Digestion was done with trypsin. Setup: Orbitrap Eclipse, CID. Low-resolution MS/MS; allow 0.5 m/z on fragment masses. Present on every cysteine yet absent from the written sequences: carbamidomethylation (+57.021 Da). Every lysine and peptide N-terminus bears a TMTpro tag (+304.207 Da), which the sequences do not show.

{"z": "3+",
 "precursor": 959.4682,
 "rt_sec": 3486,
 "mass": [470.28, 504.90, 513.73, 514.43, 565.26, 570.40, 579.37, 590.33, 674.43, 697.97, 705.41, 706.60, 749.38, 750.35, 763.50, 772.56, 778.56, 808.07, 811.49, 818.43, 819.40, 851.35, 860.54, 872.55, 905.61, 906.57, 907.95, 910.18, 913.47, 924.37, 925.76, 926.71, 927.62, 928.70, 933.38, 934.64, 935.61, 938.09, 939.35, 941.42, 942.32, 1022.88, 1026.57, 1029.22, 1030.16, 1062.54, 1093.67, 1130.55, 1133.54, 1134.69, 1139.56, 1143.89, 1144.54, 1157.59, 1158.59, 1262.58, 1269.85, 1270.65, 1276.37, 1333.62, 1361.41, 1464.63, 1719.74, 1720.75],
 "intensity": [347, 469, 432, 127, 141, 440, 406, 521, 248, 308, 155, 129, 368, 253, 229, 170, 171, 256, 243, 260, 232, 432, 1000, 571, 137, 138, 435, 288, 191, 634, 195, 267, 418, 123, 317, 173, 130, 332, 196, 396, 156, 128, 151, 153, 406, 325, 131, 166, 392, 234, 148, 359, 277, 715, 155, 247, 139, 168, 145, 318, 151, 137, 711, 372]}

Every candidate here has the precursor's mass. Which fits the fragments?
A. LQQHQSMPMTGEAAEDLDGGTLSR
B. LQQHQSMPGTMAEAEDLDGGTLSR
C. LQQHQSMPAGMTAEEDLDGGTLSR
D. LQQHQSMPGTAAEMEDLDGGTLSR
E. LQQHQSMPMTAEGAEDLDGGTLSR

Answer: B, LQQHQSMPGTMAEAEDLDGGTLSR. b and y ions matched in the spectrum: 23 for A, 27 for B, 21 for C, 21 for D and 21 for E.

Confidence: high
Marked peaks: {"b5^2+": 470.28, "b6^2+": 513.73, "b7^2+": 579.37, "y6": 590.33, "b3": 674.43, "y7": 705.41, "b11^2+": 772.56, "b12^2+": 808.07, "b4": 811.49, "y8": 818.43, "y17^2+": 860.54, "b13^2+": 872.55, "b14^2+": 907.95, "y18^2+": 925.76, "y9": 933.38, "b6": 1026.57, "b16^2+": 1030.16, "y10": 1062.54, "y11": 1133.54, "y11 isotope": 1134.69, "b7-H2O": 1139.56, "b18^2+": 1143.89, "b7": 1157.59, "b7 isotope": 1158.59, "y12": 1262.58, "y13": 1333.62, "y14": 1464.63, "y17": 1719.74, "y17 isotope": 1720.75}